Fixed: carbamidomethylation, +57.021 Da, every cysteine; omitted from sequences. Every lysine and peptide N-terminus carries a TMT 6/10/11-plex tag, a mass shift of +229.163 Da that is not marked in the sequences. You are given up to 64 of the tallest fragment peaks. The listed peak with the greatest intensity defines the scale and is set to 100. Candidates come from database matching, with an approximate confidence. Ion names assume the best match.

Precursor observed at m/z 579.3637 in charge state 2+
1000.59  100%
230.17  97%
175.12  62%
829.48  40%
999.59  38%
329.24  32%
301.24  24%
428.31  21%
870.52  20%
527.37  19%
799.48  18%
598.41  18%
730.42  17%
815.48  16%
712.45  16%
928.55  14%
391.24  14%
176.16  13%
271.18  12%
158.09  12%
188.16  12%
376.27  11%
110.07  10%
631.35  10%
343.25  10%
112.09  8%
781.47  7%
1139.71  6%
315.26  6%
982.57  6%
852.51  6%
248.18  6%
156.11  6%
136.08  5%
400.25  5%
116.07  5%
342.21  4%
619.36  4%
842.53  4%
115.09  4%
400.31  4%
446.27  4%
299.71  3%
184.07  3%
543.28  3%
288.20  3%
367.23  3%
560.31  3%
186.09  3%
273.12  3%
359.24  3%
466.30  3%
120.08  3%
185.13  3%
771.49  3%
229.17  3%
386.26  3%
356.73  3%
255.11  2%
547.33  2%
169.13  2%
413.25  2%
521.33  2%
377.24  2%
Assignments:
175.12: y1+ +R
288.20: y2+ +L
359.24: y3+ +A
446.27: y4+ +S
560.31: y5+ +N
631.35: y6+ +A
730.42: y7+ +V
829.48: y8+ +V
329.24: b1+ +V
428.31: b2+ +V
527.37: b3+ +V
598.41: b4+ +A
712.45: b5+ +N
799.48: b6+ +S
870.52: b7+ +A
158.09: y1-NH3+
271.18: y2-NH3+
342.21: y3-NH3+
543.28: y5-NH3+
781.47: b6-H2O+
852.51: b7-H2O+
301.24: a1+
400.31: a2+
771.49: a6+
842.53: a7+
185.13: int(AL)
186.09: int(AN)
255.11: int(ANS-H2O)
273.12: int(ANS)
112.09: imm R-NH3
230.17: whole tag
Match: VVVANSALR
Certainty: high
Modifications: only the fixed ones | Theoretical neutral mass: 1156.7131 Da | Precursor mass error: -0.2 ppm | Share of listed intensity explained: 60% | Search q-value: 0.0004 | Protein: Major vault protein (NEMVEDRAFT_v1g190506, A7SJL4) | Organism: Nematostella vectensis | Order not shown by the fragments: none

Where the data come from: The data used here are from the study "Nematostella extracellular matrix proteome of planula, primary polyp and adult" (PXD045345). Organism of origin: Nematostella vectensis. Sample conditions: material: decellularized mesoglea (extracellular matrix). The enzyme used for digestion was trypsin. Recorded on Q Exactive.